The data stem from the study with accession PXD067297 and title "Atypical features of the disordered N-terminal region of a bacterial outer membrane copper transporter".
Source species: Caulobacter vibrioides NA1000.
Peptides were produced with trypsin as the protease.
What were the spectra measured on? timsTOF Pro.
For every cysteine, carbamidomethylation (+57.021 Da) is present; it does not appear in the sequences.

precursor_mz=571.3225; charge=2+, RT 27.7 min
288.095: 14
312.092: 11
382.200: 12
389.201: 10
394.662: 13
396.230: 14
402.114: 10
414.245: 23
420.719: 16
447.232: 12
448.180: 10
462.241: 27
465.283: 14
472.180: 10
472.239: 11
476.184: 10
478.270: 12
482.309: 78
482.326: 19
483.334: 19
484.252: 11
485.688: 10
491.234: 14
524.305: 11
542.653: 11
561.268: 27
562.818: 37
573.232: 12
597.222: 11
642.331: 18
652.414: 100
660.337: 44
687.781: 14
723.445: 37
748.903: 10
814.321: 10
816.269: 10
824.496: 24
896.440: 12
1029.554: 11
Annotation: {"465.283": "y4-NH3", "482.309": "y4", "561.268": "b6", "642.331": "b7-H2O", "652.414": "y6", "660.337": "b7", "723.445": "y7", "824.496": "y8"}
Proposed sequence: LGM(ox)TAAVPPLR [99%]
Molecular formula: C50H88N14O14S | Calculated mass: 1140.6325 Da | Error: -1.8 ppm | Explained intensity: 44% | Organism: Caulobacter vibrioides | Neutral mass: 1140.630 Da | Residues the ladder does not order: L1-M3, P8-R11